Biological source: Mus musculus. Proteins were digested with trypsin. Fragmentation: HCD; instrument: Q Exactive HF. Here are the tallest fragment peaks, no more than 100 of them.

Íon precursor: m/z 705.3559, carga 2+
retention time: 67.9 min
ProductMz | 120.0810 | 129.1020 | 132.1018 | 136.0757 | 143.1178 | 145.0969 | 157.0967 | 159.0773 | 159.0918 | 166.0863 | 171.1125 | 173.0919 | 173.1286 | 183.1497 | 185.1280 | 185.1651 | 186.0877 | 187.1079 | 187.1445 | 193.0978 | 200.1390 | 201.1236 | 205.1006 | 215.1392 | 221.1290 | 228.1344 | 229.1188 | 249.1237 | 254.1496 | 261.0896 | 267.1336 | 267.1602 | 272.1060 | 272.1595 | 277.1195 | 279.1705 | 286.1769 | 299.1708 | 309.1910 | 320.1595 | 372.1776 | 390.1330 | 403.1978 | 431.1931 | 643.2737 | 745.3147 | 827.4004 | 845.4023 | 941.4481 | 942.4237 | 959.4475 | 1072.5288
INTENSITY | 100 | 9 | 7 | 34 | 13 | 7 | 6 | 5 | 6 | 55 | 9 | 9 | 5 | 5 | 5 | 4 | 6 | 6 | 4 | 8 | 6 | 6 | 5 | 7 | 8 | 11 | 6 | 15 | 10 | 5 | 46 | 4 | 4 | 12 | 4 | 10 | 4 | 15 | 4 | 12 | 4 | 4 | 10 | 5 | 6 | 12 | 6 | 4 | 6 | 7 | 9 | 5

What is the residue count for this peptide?
A total of 13 residues.

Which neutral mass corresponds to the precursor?
1408.697 Da, obtained as 2 × (m/z − 1.00728).

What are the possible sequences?
LGTMEELANLATF
How sure: 0.99

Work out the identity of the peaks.
166.0863 (y1 +F); 267.1336 (y2 +T); 171.1125 (b2 +LG); 272.1595 (b3 +T); 403.1978 (b4 +M); 845.4023 (b8); 959.4475 (b9 +N); 1072.5288 (b10 +L); 249.1237 (y2-18); 320.1595 (y3-18); 254.1496 (b3-18); 643.2737 (b6-18); 827.4004 (b8-18); 941.4481 (b9-18); 942.4237 (b9-17); 143.1178 (a2); 145.0969 (internal AT-28); 159.0773 (internal GT); 173.0919 (internal AT); 185.1280 (internal LA); 186.0877 (internal AN); 200.1390 (internal NL-28); 228.1344 (internal NL); 261.0896 (internal ME); 286.1769 (internal LAT); 299.1708 (internal LAN); 372.1776 (internal EEL); 390.1330 (internal MEE); 120.0810 (imm(F))

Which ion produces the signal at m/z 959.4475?
Ion b9 is the peak at m/z 959.4475: the first 9 residues (LGTMEELAN), charge 1+.

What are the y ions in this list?
y1 and y2.

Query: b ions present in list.
b2, b3, b4, b8, b9 and b10.

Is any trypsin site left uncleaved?
No missed sites.